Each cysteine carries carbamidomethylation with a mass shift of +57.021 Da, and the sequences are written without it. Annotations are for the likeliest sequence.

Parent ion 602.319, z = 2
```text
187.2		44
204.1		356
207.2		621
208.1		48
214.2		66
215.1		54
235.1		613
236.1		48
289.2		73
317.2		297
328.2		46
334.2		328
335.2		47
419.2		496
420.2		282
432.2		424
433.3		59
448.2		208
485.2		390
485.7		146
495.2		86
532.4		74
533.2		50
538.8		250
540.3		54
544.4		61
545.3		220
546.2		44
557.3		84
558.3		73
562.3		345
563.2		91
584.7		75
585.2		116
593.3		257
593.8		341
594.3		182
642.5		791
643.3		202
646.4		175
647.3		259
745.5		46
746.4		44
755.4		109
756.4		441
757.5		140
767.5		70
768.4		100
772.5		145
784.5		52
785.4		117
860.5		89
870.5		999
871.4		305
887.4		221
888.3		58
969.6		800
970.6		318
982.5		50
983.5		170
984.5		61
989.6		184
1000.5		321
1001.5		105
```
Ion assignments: 204.1 (y2 +GK); 317.2 (y3 +L); 432.2 (y4 +D); 545.3 (y5 +I); 642.5 (y6 +P); 756.4 (y7 +N); 870.5 (y8 +N); 969.6 (y9 +V); 485.2 (y9++); 235.1 (b2 +SF); 334.2 (b3 +V); 448.2 (b4 +N); 562.3 (b5 +N); 772.5 (b7 +PI); 887.4 (b8 +D); 1000.5 (b9 +L); 187.2 (y2-NH3); 544.4 (b5-H2O); 755.4 (b7-NH3); 982.5 (b9-H2O); 983.5 (b9-NH3); 207.2 (a2); 593.8 (prec-H2O++); 433.3 (y4 isotope); 546.2 (y5 isotope); 563.2 (b5 isotope); 643.3 (y6 isotope); 757.5 (y7 isotope); 871.4 (y8 isotope); 888.3 (b8 isotope); 970.6 (y9 isotope); 984.5 (b9-NH3 isotope); 1001.5 (b9 isotope)
Top hit: SFVNNPIDLGK
Reliability: very high
Modifications: none | Chemical formula: C54H86N14O17 | Explained intensity: 72% | Bonds covered: 8 of 10 | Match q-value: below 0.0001 | Source protein: Uncharacterized protein (AB1Y20_022302, A0AB34JJ75) | Species: Prymnesium parvum | Neutral mass: 1202.623 Da | Stretches of unproven order: S1-F2, G10-K11

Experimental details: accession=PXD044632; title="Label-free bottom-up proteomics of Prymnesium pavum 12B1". Origin (species): Prymnesium parvum. Recorded for this sample: strain: 12B1; material: lyophilized cell pellet; extract: tryptic peptides (urea/SDS lysate). Protease used: trypsin. Peptides were fragmented with CID and the spectra were recorded on Orbitrap Fusion. The fragment scans are low resolution (about ±0.5 m/z).